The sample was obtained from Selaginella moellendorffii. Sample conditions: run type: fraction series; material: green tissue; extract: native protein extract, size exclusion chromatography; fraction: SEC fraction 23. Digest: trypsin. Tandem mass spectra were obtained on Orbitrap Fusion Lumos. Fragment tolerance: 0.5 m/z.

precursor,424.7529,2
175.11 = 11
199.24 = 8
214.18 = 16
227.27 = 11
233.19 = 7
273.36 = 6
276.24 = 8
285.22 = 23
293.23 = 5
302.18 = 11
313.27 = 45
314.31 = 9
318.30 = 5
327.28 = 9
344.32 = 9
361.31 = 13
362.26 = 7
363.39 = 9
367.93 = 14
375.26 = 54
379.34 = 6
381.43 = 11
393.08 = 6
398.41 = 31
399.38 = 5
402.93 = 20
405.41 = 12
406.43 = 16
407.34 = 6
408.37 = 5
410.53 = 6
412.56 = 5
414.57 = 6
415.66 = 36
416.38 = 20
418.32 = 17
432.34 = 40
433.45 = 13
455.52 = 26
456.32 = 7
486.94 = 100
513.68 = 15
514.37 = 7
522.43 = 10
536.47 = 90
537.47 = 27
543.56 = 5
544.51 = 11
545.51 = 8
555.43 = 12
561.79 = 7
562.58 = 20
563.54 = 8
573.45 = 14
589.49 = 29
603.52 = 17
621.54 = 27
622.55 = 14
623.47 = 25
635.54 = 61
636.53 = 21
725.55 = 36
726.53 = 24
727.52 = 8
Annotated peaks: 175.11 [y1]; 214.18 [b3]; 276.24 [y2]; 313.27 [b4]; 318.30 [y5(2+)]; 367.93 [y6(2+)]; 415.66 [precursor-H2O(2+)]; 536.47 [y4]; 537.47 [y4 13C]; 555.43 [b6-H2O]; 573.45 [b6]; 635.54 [y5]; 636.53 [y5 13C]
Proposed sequence: GGVVLFTR - confident
Elemental formula: C39H65N11O10
Monoisotopic mass: 847.4916 Da
Explained intensity: 31%
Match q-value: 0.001
Observed mass: 847.491 Da
Order not shown by the fragments: L5-F6